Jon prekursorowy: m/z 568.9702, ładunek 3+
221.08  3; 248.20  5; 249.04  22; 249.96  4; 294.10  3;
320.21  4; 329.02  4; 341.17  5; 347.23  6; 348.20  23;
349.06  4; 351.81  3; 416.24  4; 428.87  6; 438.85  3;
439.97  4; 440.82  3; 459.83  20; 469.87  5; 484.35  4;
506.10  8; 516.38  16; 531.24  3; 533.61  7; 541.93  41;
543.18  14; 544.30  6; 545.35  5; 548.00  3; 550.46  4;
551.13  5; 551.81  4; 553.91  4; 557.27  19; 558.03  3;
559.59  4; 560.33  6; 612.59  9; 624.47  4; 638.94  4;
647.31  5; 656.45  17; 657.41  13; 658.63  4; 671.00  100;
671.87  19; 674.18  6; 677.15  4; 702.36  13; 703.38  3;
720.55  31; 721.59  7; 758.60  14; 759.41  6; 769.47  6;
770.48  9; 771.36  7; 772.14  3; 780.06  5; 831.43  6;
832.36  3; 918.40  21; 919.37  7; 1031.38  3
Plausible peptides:
  QHVPVLISEDM[+15.9949]VGHK, probability 99%
Molecular formula: C74H121N21O23S
Error: +13.1 ppm
Bonds covered: 7 of 14
Order not fixed by the main ion series: Q1-H2, P4-L6, D10-V12, G13-K15
Ions assigned:
  341.17 y3
  702.36 y6
  831.43 y7
  416.24 y7^2+
  918.40 y8
  459.83 y8^2+
  1031.38 y9
  516.38 y9^2+
  671.00 y12^2+
  720.55 y13^2+
  248.20 b2-18
  249.04 b2-17
  347.23 b3-18
  348.20 b3-17
  656.45 b6-18
  703.38 y6 iso1
  832.36 y7 iso1
  919.37 y8 iso1

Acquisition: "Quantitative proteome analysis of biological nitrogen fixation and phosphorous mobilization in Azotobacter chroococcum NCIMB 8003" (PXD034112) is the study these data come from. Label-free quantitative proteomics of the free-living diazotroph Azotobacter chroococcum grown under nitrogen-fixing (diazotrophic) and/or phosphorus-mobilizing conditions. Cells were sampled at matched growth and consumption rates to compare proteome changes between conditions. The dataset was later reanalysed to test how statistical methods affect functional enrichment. Conditions of this sample: organism: Azotobacter chroococcum; strain: NCIMB 8003; material: cells. The enzyme used for digestion was trypsin. Fragmentation: CID; instrument: Orbitrap Fusion. The fragment scans are low resolution (about ±0.5 m/z).